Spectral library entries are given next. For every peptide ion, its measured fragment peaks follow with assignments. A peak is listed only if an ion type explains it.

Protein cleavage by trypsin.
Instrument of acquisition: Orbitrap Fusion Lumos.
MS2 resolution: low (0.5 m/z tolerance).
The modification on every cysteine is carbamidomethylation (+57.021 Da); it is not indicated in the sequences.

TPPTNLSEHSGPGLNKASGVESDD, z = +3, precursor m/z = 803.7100
    171.11:27.49 "a(2)"
    199.11:19.20 "b(2)"
    708.18:13.50 "y(7) or y(15)-H2O++"
    779.52:20.47 "y(8)"
    785.58:22.79 "y(16)++"
    816.08:15.56 "b(16)++"
    840.47:13.59 "b(8)"
    907.53:27.03 "y(9)"
    923.50:37.79 "b(19)++"
    1021.58:19.06 "y(10)"
    1057.82:17.37 "y(21)++"
    1097.33:35.89 "y(22)-H2O++"
    1106.29:100.00 "y(22)++"
    1121.65:23.22 "b(11)"
    1288.71:17.03 "y(13)"
    1345.84:17.77 "y(14)"
    1432.79:23.83 "y(15)"
Conf.: almost certain, 98%